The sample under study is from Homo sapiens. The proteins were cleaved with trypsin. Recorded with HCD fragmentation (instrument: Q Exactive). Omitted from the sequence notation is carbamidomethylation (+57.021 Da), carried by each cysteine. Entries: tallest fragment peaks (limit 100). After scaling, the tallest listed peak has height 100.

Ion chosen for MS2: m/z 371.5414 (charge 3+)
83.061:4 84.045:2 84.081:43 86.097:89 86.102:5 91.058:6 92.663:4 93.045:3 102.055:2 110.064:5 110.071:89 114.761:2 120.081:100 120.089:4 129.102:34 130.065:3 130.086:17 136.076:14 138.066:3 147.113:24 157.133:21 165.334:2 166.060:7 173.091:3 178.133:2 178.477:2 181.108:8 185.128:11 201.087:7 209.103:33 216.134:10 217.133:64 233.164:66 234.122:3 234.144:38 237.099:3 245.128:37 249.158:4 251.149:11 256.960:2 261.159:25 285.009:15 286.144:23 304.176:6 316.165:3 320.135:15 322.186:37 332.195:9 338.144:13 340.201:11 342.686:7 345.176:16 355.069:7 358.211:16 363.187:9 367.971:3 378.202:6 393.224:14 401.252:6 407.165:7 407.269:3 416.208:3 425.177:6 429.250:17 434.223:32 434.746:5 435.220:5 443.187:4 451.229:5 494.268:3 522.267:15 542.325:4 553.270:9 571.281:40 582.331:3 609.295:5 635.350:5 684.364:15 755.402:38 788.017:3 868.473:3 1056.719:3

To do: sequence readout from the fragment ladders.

In neutral form, the 3+ precursor at m/z 371.5414 has a mass of 1111.602 Da.

Take water plus a proton (19.018) as the start and read the y series from the C-terminus:
y1 147.113: +128.095 = K
y2 234.144: +87.031 = S
y3 363.187: +129.043 = E
y4 434.223: +71.036 = A
y5 571.281: +137.058 = H
y6 684.364: +113.083 = L/I
y7 755.402: +71.038 = A
The gap from the last y ion to the whole peptide (MH+) is 357.21, which corresponds to a gap that this step does not resolve

The b ions, taken from the N-terminus, build up from a proton (1.007):
b2 245.128: +244.121 = possibly F + P, or L/I + M (order not shown)
b3 358.211: +113.083 = L/I
b4 429.250: +71.039 = A
b5 542.325: +113.075 = L/I

Partial sequence: [244.121 Da]LALHAESK. L is written for L/I.

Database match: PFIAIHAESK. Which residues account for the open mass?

244.121 Da is PF, whose residues add up to 244.121.
Calculated mass 1111.603 Da; observed 1111.602 Da.

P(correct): 99%
Interpreted peaks: 147.113: y1 | 234.144: y2 | 363.187: y3 | 434.223: y4 | 571.281: y5 | 286.144: y5^2+ | 684.364: y6 | 342.686: y6^2+ | 755.402: y7 | 378.202: y7^2+ | 434.746: y8^2+ | 245.128: b2 | 358.211: b3 | 429.250: b4 | 542.325: b5 | 340.201: b6^2+ | 129.102: y1-H2O | 130.086: y1-NH3 | 216.134: y2-H2O | 345.176: y3-H2O | 173.091: y3-H2O^2+ | 416.208: y4-H2O | 209.103: y4-NH3^2+ | 553.270: y5-H2O | 217.133: a2 | 401.252: a4 | 157.133: int(IA-CO) | 185.128: int(IA) | 201.087: int(AE) | 233.164: int(FI-CO) | 251.149: int(IH) | 261.159: int(FI) | 320.135: int(HAE-H2O) | 322.186: int(AIH) | 332.195: int(FIA) | 338.144: int(HAE) | 393.224: int(AIHA) | 425.177: int(HAES) | 451.229: int(IHAE) | 84.045: imm. E-H2O | 84.081: imm. K-NH3 | 86.097: imm. L/I | 102.055: imm. E | 110.071: imm. H | 120.081: imm. F